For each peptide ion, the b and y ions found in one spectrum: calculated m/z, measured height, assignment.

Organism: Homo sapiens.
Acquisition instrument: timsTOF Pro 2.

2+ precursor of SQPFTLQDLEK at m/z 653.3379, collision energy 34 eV
216.098(74) (b2+)
276.155(52) (y2+)
313.151(33) (b3+)
389.239(38) (y3+)
460.219(28) (b4+)
504.266(69) (y4+)
561.267(29) (b5+)
632.325(98) (y5+)
674.351(26) (b6+)
745.409(69) (y6+)
846.457(100) (y7+)
993.525(62) (y8+)
1090.578(82) (y9+)

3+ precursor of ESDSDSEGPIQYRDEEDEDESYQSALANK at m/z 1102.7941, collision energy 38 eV
332.193(64) (y3+)
419.141(66) (b4+)
445.277(44) (y4+)
516.314(100) (y5+)
534.168(77) (b5+)
603.346(98) (y6+)
731.405(36) (y7+)
750.242(18) (b7+)
807.264(16) (b8+)
894.468(36) (y8+)
999.930(54) (y17++)
1202.033(59) (y20++)
1206.957(100) (b21++)
1279.070(36) (y22++)
1488.095(20) (b26++)

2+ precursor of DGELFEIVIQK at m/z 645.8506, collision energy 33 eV
275.171(63) (y2+)
302.098(88) (b3+)
388.255(70) (y3+)
415.182(12) (b4+)
487.324(44) (y4+)
562.251(11) (b5+)
600.408(72) (y5+)
691.293(54) (b6+)
729.451(97) (y6+)
804.377(14) (b7+)
876.519(100) (y7+)
903.446(23) (b8+)
989.603(62) (y8+)

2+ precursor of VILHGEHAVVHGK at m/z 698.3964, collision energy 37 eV
213.160(100) (b2+)
326.244(30) (b3+)
341.193(79) (y3+)
440.262(50) (y4+)
463.303(21) (b4+)
539.330(19) (y5+)
610.367(37) (y6+)
649.367(26) (b6+)
747.426(32) (y7+)
786.426(8) (b7+)
857.463(30) (b8+)
933.490(19) (y9+)
956.531(8) (b9+)
1055.600(42) (b10+)
1070.549(8) (y10+)
1183.633(20) (y11+)

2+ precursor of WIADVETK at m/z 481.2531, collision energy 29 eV
248.160(27) (y2+)
300.171(9) (b2+)
371.208(26) (b3+)
377.203(53) (y3+)
476.271(20) (y4+)
486.235(18) (b4+)
591.298(71) (y5+)
662.336(100) (y6+)
775.420(48) (y7+)

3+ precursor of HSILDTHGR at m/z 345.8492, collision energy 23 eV
225.098(52) (b2+)
232.140(64) (y2+)
293.141(45) (y5++)
338.182(41) (b3+)
349.683(40) (y6++)
369.199(100) (y3+)
406.225(44) (y7++)
449.741(38) (y8++)
451.266(33) (b4+)
470.247(44) (y4+)
566.293(20) (b5+)
585.274(50) (y5+)
698.358(68) (y6+)